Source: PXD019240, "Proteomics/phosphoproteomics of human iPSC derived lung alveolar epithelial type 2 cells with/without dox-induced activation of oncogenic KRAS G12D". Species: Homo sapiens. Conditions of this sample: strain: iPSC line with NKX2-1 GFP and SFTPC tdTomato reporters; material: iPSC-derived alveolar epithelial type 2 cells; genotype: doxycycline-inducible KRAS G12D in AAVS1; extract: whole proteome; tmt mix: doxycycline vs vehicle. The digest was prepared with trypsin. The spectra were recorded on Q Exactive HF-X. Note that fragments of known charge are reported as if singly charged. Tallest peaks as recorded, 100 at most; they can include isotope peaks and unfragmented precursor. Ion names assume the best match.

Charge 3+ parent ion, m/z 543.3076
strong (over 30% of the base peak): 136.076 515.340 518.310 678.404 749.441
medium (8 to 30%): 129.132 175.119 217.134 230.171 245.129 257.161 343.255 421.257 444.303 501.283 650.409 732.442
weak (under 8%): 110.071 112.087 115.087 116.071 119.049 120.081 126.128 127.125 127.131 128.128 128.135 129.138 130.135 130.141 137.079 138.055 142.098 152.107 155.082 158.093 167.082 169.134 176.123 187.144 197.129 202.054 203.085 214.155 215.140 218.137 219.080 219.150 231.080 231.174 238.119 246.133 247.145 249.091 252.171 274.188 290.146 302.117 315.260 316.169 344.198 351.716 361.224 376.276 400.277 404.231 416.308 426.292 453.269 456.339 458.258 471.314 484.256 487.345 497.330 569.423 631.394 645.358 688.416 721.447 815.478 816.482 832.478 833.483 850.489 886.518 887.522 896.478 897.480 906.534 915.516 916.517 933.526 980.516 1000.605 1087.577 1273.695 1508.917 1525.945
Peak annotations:
Imm-R-17 112.09
Imm-F 120.08
tag reporter 126.13
tag reporter 127.13
tag reporter 127.13
tag reporter 128.13
tag reporter 128.14
tag reporter 129.13
tag reporter 129.14
tag reporter 130.14
tag reporter 130.14
Imm-Y 136.08
Imm-Y+i 137.08
y1-17 158.09
y1 175.12
y1+i 176.12
internal-TI-28 187.14
internal-TI-18 197.13
internal-TI 215.14
internal-PF-28 217.13
internal-PF-28+i 218.14
internal-AM(+15.99) 219.08
internal-FV-28 219.15
cleaved tag 230.17
internal-M(+15.99)T-18 231.08
cleaved tag+i 231.17
internal-PF 245.13
internal-PF+i 246.13
internal-FV 247.15
internal-M(+15.99)T 249.09
y2-17 257.16
y2 274.19
a1 315.26
b1 343.26
internal-PFV 344.20
y3-17 404.23
a2 416.31
y3 421.26
b2-18 426.29
b2 444.30
a3 487.35
b3-18 497.33
y4-17 501.28
b3 515.34
y4 518.31
y5 631.39
a4 650.41
b4 678.40
a5 721.45
y6 732.44
b5 749.44
y7-64 815.48
b6-64 832.48
y8-64 886.52
b6 896.48
b7-64 933.53
Best hit: (+229.16)-LTAYAM(+15.99)TIPFVR - 0.99
Chemical formula: C73[13C]4H123N16[15N]O19S
Precursor mass error: +0.2 ppm
Intensity explained: 86%
Bond coverage: 11 of 11
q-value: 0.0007
Protein: Trifunctional enzyme subunit alpha, mitochondrial (HADHA, P40939)
Protein positions: 268-279
Protein's organism: Homo sapiens
Neutral mass: 1626.901 Da
Order taken from the database: none